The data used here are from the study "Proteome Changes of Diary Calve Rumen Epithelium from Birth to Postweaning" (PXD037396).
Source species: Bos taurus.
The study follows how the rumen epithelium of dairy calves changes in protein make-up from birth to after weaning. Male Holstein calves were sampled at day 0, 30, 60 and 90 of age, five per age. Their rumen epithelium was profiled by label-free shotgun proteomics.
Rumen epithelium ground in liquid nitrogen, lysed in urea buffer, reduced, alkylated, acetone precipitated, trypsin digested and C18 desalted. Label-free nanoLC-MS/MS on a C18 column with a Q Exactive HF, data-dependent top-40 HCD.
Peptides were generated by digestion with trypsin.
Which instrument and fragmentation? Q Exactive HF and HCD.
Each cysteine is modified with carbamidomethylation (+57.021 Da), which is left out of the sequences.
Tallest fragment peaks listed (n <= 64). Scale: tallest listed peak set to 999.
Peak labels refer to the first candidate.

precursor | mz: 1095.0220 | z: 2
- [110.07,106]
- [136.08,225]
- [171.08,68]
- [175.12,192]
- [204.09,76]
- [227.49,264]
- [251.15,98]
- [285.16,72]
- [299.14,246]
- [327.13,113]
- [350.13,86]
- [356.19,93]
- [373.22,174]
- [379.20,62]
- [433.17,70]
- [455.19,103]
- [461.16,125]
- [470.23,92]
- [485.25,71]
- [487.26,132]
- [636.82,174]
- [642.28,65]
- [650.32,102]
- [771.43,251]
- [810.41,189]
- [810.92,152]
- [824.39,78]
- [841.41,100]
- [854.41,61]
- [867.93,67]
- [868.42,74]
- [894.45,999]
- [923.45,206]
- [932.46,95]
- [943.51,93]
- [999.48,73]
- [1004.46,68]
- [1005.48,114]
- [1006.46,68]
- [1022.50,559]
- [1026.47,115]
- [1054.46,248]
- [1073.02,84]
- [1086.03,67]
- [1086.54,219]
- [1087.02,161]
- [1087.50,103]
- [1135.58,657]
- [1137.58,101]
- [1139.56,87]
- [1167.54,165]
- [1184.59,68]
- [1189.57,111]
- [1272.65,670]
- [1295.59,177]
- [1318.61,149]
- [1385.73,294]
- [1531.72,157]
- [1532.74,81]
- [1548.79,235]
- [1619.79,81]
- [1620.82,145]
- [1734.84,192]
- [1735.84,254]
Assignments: y1 +R (175.12) | y3 +PT (373.22) | y4 +N (487.26) | y5 +Y (650.32) | y7 +PF (894.45) | y8 +Q (1022.50) | y9 +L (1135.58) | y10 +H (1272.65) | y10(2+) (636.82) | y11 +L (1385.73) | y12 +Y (1548.79) | y13 +A (1619.79) | y13(2+) (810.41) | y14 +N[+0.9840] (1734.84) | y14(2+) (867.93) | b2 +YY (327.13) | b3 +Q (455.19) | b8 (1054.46) | b9 +L (1167.54) | b10 +Q (1295.59) | y3-NH3 (356.19) | y4-NH3 (470.23) | y8-NH3 (1005.48) | y15-NH3(2+) (923.45) | a2 (299.14) | precursor-H2O(2+) (1086.03) | internal LH (251.15) | internal HLQ (379.20) | internal AYLH (485.25) | imm(H) (110.07) | imm(Y) (136.08) | y14 13C (1735.84)
Shortlist: {"YYQN[+0.9840]AYLHLQPFYNPTR": "90%"}
Elemental formula: C104H141N25O28
Calculated monoisotopic mass: 2188.0378 Da
Precursor error: -3.8 ppm
Intensity explained: 67%
Bonds covered: 13 of 16
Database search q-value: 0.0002
Taxon: Bos taurus
Precursor neutral mass: 2188.029 Da
Residues the ladder does not order: P11-F12, P15-T16